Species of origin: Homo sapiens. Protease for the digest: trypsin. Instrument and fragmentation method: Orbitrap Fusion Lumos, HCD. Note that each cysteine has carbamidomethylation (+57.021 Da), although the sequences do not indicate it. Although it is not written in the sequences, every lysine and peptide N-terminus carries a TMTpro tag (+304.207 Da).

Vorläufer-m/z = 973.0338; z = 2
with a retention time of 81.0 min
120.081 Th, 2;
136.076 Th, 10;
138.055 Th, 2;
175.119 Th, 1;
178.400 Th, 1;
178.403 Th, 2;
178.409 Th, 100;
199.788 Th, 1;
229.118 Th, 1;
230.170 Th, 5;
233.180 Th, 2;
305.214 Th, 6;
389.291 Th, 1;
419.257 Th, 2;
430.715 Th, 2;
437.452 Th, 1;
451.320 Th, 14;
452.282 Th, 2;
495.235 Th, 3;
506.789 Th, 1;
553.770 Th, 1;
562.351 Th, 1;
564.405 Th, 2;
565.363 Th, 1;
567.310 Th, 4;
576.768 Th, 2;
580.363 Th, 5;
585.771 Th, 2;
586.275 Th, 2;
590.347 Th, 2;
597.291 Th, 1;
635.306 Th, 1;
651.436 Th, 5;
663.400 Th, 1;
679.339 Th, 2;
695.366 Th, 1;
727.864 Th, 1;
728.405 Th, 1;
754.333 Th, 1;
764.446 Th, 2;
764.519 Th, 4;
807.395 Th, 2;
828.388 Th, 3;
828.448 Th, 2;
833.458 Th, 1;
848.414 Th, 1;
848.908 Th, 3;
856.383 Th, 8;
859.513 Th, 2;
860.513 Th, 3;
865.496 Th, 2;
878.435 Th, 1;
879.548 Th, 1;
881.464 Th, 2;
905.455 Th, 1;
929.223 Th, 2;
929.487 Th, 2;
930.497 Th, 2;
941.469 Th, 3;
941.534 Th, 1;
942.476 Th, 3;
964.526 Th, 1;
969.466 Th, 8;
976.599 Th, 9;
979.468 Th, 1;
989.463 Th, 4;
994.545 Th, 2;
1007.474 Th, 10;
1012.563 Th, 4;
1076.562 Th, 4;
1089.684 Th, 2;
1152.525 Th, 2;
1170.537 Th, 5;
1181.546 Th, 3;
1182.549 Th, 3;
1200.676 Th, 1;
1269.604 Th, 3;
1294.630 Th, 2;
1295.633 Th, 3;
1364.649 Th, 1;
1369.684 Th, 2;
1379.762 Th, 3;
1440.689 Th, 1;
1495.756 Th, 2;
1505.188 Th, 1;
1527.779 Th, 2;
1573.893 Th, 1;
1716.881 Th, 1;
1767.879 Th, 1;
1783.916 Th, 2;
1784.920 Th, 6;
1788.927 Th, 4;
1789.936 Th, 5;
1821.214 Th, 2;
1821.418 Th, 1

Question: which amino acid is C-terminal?
K, that is, lysine.

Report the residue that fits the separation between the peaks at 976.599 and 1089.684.
The interval measures 113.085 and matches leucine or isoleucine (L/I), residue mass 113.084.

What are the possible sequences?
FDCELPDISLK (0.99)

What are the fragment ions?
F immonium	120.081
intact tag	305.214
y1	451.320
b1	452.282
y2	564.405
b2	567.310
y3	651.436
y4	764.519
a4	828.388
b4	856.383
y5	879.548
a5	941.469
a5+i	942.476
precursor-NH3(2+)	964.526
b5	969.466
y6	976.599
y7	1089.684
b7	1181.546
b7+i	1182.549
b8	1294.630